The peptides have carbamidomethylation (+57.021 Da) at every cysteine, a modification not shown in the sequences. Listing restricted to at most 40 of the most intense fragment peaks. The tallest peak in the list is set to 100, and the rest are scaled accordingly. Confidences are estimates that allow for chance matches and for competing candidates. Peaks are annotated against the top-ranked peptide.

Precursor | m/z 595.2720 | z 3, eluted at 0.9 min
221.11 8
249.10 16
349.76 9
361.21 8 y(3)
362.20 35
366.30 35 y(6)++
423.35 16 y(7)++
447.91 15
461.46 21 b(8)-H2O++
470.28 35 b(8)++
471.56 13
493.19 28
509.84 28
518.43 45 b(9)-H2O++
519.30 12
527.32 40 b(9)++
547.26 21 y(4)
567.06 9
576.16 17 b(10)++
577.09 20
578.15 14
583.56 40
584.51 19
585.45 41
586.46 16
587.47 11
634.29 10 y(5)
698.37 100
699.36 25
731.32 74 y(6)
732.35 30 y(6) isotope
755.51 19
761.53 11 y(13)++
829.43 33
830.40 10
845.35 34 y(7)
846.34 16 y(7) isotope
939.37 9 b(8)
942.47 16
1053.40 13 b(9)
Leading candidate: DFLNHNPTNPSWADR, 90%
Molecular formula: C78H110N24O25 | Error: -7.4 ppm | Order not shown by the fragments: D1-F2, L3-T8, A13-R15

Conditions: The protease here was trypsin. Acquisition instrument: LTQ Orbitrap Velos. Low-resolution MS/MS; allow 0.5 m/z on fragment masses.